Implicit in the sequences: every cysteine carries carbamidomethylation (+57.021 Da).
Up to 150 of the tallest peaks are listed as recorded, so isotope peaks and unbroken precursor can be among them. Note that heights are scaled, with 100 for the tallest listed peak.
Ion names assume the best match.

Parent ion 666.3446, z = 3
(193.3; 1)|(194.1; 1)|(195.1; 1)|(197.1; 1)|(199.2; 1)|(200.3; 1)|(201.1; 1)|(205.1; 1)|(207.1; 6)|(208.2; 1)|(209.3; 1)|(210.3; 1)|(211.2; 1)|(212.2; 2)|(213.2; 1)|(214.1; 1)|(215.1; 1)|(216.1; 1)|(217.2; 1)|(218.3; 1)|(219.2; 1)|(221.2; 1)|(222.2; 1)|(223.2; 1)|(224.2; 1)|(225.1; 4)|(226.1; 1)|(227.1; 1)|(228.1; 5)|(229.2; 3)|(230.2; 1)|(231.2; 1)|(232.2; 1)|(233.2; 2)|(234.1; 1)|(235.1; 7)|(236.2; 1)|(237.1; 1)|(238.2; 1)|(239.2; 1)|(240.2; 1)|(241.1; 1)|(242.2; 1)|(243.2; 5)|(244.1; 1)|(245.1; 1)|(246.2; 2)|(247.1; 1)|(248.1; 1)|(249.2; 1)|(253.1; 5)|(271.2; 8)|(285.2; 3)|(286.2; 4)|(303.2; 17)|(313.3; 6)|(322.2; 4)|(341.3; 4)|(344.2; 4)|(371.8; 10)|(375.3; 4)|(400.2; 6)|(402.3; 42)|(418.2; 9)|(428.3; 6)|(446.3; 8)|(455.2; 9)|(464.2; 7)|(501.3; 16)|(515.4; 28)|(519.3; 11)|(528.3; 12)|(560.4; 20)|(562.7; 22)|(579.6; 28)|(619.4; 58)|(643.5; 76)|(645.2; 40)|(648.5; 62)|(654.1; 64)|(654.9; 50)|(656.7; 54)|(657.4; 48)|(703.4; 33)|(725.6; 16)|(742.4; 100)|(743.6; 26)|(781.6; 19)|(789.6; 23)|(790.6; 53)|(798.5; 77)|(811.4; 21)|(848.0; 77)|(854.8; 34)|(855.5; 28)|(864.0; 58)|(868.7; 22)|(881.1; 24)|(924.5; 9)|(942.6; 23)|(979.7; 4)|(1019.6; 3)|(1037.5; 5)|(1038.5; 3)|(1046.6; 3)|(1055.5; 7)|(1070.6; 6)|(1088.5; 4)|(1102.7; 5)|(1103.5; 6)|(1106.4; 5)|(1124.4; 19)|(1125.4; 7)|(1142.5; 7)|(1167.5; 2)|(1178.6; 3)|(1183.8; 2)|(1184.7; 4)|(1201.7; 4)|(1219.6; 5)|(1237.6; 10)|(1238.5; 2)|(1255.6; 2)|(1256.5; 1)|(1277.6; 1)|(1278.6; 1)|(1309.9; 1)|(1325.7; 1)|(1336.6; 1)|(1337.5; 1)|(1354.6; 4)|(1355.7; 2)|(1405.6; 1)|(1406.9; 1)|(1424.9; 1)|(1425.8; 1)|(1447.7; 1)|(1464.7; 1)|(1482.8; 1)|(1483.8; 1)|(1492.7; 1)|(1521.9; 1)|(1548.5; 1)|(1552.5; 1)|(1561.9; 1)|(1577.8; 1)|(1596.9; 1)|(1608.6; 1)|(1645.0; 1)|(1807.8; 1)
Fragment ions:
y2 +QR: 303.2
y3 +V: 402.3
y4 +L: 515.4
y5^2+ +Q: 322.2
y6^2+ +V: 371.8
y7 +I: 855.5
y7^2+: 428.3
y8 +S: 942.6
y9 +Q: 1070.6
y13^2+: 790.6
y14^2+ +F: 864.0
b2 +(ac)-EV: 271.2
b3 +F: 418.2
b7^2+: 464.2
b8 +Q: 1055.5
b8^2+: 528.3
b9 +S: 1142.5
b10 +I: 1255.6
b11 +V: 1354.6
b13^2+ +QL: 798.5
b14^2+ +V: 848.0
y2-18: 285.2
y2-17: 286.2
y8-18: 924.5
y13-18^2+: 781.6
b2-18: 253.1
b3-18: 400.2
b8-18: 1037.5
b8-18^2+: 519.3
b9-18: 1124.4
b9-18^2+: 562.7
b10-18: 1237.6
b10-18^2+: 619.4
b13-18^2+: 789.6
a2: 243.2
y5 or y11^2+: 643.5
b8-18 isotope: 1038.5
b10 isotope: 1256.5
b11 isotope: 1355.7
First choice: (ac)-EVFFM(ox)NTQSIVQLVQR - about even

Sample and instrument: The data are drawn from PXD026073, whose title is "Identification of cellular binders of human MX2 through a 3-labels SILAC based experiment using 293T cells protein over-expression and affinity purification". Origin (species): Homo sapiens. Conditions of this sample: strain: 293T; material: cell lysate; extract: streptavidin affinity purification. Proteolytic enzyme: trypsin. Spectrometer: LTQ Orbitrap Velos. Expect fragment mass errors of up to 0.5 m/z.